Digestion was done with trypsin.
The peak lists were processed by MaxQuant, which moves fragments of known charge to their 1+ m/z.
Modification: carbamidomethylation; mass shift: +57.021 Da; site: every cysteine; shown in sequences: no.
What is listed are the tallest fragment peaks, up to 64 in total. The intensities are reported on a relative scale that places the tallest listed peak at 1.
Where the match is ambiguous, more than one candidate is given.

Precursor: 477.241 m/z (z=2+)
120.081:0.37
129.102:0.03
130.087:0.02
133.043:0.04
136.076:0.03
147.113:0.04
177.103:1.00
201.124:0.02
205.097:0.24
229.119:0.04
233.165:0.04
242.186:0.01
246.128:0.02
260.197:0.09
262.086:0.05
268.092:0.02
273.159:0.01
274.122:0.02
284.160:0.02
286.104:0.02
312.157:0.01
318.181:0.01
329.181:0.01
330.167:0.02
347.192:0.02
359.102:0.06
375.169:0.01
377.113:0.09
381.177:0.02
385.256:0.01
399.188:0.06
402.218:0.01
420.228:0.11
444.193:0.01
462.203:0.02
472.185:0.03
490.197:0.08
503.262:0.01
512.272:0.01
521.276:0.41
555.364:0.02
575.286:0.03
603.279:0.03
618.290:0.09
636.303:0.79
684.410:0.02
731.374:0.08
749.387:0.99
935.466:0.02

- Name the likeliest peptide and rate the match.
  GFLDTCLK, 99%

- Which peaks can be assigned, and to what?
  y1: 147.113
y2: 260.197
y3: 420.228
y4: 521.276
y5: 636.303
y6: 749.387
b2: 205.097
b3: 318.181
y1-H2O: 129.102
y1-NH3: 130.087
y2-H2O: 242.186
y3-H2O: 402.218
y4-H2O: 503.262
y5-H2O: 618.290
y6-H2O: 731.374
a2: 177.103
int LD-CO: 201.124
int LD: 229.119
int CL-CO: 246.128
int TC: 262.086
int CL: 274.122
int LDT-H2O: 312.157
int LDT: 330.167
int DTC-H2O: 359.102
int TCL: 375.169
int DTC: 377.113
int LDTC: 490.197
immonium F: 120.081
immonium C(cam): 133.043

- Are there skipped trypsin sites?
  It has none.

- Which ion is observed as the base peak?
  The m/z 177.103 peak is a2, meaning the first 2 residues (GF), charge 1+, minus CO.

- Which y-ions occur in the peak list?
  y1, y2, y3, y4, y5 and y6.

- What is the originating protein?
  Elongation factor G, mitochondrial (LOC113501033, A0A7E5WAX9, Trichoplusia ni), residues 584 to 591.